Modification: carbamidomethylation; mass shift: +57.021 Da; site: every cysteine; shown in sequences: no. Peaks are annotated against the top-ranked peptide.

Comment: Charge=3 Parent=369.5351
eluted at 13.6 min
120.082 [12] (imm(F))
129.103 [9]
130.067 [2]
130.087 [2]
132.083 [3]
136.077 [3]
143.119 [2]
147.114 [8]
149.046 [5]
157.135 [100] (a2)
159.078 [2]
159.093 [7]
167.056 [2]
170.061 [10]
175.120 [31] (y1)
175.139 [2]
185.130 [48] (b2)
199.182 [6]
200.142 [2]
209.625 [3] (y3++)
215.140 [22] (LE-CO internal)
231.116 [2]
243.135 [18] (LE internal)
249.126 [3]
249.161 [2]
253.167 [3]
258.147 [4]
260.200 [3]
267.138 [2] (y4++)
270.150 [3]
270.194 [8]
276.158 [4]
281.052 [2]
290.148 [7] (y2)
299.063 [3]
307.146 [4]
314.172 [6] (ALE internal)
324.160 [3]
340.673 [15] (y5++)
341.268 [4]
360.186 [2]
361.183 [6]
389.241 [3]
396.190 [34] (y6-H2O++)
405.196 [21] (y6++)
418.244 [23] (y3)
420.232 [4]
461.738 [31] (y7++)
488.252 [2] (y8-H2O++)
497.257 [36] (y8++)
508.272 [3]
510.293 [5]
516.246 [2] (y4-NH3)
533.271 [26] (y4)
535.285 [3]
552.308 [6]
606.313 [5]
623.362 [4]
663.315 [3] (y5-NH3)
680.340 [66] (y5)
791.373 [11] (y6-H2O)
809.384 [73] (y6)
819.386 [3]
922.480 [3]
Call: IALEFDKDR (high)
Monoisotopic mass: 1105.5768 Da
Mass error: +6.0 ppm
Backbone bonds with an ion: 8 of 8
From protein: Serine beta-lactamase-like protein LACTB, mitochondrial (LACTB, P83111)
Taxon: Homo sapiens
Observed mass: 1105.583 Da
Residues the ladder does not order: none

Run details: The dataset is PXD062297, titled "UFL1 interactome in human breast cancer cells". The sample was prepared from Homo sapiens. Anti-Flag magnetic bead immunoprecipitation from NETN lysates, SDS-PAGE, Coomassie-stained lanes excised, in-gel trypsin digestion, peptides in 0.5% formic acid; nanoLC (EASY-nLC 1000) on Q Exactive Plus. Proteins were digested with trypsin. Peptides were fragmented with HCD.